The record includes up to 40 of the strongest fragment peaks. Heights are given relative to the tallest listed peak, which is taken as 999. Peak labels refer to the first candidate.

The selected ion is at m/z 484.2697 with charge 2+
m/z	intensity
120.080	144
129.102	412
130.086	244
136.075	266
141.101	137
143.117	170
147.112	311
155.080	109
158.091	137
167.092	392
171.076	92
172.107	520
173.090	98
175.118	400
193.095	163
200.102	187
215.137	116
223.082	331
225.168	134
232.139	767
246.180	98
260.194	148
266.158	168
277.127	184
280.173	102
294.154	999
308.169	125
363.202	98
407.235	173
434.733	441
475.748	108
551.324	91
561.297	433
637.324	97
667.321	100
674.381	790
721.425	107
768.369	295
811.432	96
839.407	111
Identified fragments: y1-NH3 at 158.091, y1 at 175.118, internal-LT at 215.137, y2 at 232.139, a2 at 266.158, internal-H[+57.0215]I-CO at 280.173, b2 at 294.154, internal-H[+57.0215]I at 308.169, b3 at 407.235, y7++ at 434.733, parent-NH3++ at 475.748, y5 at 561.297, y6 at 674.381
Peptide call: VH[+57.0215]ILTDGR, probability 70%
Precursor neutral mass: 966.525 Da

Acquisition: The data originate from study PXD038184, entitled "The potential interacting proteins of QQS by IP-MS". The sample derives from Arabidopsis thaliana. Experimental condition: material: anthers; time: flower stage 12-15; extract: immunoprecipitate. Proteins were cut into peptides with trypsin. Fragmentation by HCD; spectra measured on LTQ.